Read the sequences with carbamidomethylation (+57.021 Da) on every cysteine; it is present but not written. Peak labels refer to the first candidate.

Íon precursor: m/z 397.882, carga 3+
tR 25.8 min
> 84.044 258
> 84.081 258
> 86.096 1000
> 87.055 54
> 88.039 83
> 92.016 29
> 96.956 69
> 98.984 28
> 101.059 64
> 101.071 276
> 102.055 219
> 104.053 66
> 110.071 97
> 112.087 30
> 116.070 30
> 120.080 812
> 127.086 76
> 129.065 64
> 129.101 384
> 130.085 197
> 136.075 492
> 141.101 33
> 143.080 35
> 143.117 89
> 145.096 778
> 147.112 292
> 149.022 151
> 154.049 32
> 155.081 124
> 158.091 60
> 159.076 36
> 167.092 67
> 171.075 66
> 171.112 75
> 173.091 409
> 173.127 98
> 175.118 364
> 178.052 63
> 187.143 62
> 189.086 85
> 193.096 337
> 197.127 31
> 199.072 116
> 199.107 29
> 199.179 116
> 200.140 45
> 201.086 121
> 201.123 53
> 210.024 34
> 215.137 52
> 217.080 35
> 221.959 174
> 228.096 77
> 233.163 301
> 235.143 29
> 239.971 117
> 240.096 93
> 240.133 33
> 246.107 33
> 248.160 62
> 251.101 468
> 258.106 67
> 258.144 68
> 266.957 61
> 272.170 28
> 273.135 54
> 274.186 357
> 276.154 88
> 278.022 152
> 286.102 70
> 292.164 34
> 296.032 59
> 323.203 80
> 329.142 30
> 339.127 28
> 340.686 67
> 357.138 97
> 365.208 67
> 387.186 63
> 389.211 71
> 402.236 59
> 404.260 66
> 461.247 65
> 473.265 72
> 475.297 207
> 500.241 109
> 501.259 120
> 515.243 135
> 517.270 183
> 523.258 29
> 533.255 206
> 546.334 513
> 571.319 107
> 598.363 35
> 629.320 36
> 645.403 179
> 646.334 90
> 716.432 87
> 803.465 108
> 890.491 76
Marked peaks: 175.118 y1, 404.260 y3, 475.297 y4, 546.334 y5, 645.403 y6, 323.203 y6²⁺, 716.432 y7, 803.465 y8, 402.236 y8²⁺, 890.491 y9, 173.091 b2, 158.091 y1-NH3, 155.081 b2-H2O, 145.096 a2, 228.096 SSA-H2O internal, 240.133 SAV-H2O internal, 246.107 SSA internal, 258.144 SAV internal, 84.044 Imm-E-H2O, 84.081 Imm-K-NH3, 102.055 Imm-E, 112.087 Imm-R-NH3
Likeliest peptide: TAESSAVAATKR
Reliability: 0.99
Other candidates: none in contention
Mods: none; Chemical formula: C48H86N16O19; Monoisotopic mass: 1190.6255 Da; Backbone bonds with an ion: 9 of 11; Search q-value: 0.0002; Residues the ladder does not order: T1-A2, T10-K11

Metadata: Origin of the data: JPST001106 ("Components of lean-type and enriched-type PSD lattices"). Enzyme used for proteolysis: trypsin. Data were collected with HCD fragmentation on Q Exactive.